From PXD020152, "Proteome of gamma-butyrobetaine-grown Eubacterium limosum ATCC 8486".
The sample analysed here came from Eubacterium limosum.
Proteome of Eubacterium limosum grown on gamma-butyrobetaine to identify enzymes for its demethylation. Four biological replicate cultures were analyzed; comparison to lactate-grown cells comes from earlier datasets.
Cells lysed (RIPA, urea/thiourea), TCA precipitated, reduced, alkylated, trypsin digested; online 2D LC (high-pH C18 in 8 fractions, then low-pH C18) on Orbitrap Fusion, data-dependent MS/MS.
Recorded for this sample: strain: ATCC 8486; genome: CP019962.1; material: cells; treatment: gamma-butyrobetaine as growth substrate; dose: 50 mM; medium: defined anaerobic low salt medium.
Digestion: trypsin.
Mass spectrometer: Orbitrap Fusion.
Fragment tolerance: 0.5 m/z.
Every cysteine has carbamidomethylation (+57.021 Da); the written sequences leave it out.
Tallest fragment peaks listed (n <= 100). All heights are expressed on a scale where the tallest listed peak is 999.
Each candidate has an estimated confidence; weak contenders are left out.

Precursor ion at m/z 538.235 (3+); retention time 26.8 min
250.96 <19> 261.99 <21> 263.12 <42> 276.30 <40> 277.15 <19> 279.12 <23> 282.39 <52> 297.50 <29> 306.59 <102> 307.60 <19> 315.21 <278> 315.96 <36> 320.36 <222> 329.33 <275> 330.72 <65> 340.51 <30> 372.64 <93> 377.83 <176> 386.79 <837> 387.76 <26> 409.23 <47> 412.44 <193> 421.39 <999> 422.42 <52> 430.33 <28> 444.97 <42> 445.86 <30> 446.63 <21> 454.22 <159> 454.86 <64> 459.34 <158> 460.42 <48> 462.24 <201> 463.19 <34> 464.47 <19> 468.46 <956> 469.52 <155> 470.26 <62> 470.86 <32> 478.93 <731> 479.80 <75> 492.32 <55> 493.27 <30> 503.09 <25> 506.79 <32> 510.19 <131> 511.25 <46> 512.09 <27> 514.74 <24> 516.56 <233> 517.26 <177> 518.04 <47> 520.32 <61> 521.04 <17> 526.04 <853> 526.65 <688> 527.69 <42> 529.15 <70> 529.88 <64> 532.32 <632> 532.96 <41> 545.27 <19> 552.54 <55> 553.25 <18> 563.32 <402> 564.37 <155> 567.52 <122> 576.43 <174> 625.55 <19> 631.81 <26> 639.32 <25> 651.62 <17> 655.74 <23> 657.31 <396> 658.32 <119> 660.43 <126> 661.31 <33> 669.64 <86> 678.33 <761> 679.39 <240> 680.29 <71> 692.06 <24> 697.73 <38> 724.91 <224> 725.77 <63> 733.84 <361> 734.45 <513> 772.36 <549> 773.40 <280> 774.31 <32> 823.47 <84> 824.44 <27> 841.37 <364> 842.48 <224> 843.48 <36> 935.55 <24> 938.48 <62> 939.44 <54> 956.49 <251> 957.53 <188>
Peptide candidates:
1. AHAETFDYDTWEK (99%)
PTMs: none
Share of listed intensity explained: 69%
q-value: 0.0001
Peak identities:
320.36: b6-18^2
329.33: b6^2
377.83: b7-18^2
386.79: b7^2
409.23: b4
421.39: y6^2
459.34: b8-18^2
462.24: y3
463.19: y3 M+1
468.46: b8^2
478.93: y7^2
510.19: b5
511.25: b5 M+1
526.04: b9^2
532.32: parent-18^3
563.32: y4
564.37: y4 M+1
576.43: b10^2
639.32: b6-18
657.31: b6
658.32: b6 M+1
669.64: b11^2
678.33: y5
679.39: y5 M+1
724.91: b12-18^2
733.84: b12^2
772.36: b7
773.40: b7 M+1
841.37: y6
842.48: y6 M+1
935.55: b8
956.49: y7
957.53: y7 M+1